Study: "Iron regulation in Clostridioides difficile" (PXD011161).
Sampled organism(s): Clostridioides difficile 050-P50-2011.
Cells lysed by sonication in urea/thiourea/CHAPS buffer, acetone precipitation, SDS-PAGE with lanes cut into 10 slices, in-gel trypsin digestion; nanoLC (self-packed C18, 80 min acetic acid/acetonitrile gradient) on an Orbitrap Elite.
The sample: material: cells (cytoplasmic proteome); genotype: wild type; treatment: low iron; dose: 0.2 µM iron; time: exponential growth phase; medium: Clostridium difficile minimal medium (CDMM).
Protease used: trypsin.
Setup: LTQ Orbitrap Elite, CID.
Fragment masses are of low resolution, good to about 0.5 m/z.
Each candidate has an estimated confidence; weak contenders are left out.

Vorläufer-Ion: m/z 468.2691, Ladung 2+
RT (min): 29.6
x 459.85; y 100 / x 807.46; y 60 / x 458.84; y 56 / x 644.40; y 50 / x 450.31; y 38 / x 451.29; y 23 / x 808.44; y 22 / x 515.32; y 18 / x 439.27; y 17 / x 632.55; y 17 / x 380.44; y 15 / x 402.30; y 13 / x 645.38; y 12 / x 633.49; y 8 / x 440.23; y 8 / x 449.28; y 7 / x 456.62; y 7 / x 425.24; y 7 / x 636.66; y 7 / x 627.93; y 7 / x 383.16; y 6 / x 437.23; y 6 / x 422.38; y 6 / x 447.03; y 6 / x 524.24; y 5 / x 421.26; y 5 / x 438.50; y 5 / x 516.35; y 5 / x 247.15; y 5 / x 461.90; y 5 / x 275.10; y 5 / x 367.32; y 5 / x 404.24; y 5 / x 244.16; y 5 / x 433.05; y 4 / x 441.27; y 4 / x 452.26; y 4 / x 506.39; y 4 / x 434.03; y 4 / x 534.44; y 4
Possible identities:
  KYELINR 0.95
PTMs: none
Molecular formula: C42H70N12O12
Monoisotopic mass: 934.5236 Da
Explained intensity: 42%
Bonds covered: 4 of 6
Observed mass: 934.524 Da
Residues whose order the peaks leave open: I5-R7
Explained peaks: 402.30: y3, 515.32: y4, 644.40: y5, 807.46: y6, 421.26: b3, 534.44: b4, 275.10: b2-NH3, 458.84: precursor-H2O++, 645.38: y5 isotope, 808.44: y6 isotope